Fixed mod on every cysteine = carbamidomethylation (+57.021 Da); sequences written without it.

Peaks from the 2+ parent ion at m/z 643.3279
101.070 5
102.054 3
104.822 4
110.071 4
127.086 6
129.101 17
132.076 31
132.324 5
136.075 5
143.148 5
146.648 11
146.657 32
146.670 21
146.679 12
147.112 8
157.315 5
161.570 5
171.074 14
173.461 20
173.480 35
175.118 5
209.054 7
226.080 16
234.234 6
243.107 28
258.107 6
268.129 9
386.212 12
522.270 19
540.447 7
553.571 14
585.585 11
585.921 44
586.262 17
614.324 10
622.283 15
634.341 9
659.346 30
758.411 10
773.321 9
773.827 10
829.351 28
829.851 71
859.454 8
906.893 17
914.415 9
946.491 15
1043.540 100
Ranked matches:
#1 NQPSTVSSVPNR (prob. 99%)
Molecular formula: C52H88N18O20; Mass error: -0.8 ppm; Backbone bonds with an ion: 7 of 11; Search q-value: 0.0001; Protein match: RING-type E3 ubiquitin transferase (ROHU_007986, A0A498MAL6); Location: 157-168; Species: Labeo rohita
Annotated peaks: 175.118 (y1), 386.212 (y3), 659.346 (y6), 758.411 (y7), 859.454 (y8), 946.491 (y9), 1043.540 (y10), 522.270 (y10++), 243.107 (b2), 226.080 (b2-NH3), 101.070 (imm. Q)

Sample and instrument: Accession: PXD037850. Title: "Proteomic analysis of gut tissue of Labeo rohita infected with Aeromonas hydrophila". The sample was prepared from Labeo rohita. SDS lysis, FASP trypsin digestion, C18 tip cleanup; 1 ug peptides on Easy-nLC 1200 with Orbitrap Fusion, 120 min gradient, DDA, label-free quantification. Conditions of this sample: material: intestine tissue; treatment: vehicle (PBS injection); time: 48 hours post infection. The sample was digested using trypsin. Mass spectrometer Orbitrap Fusion, fragmentation HCD.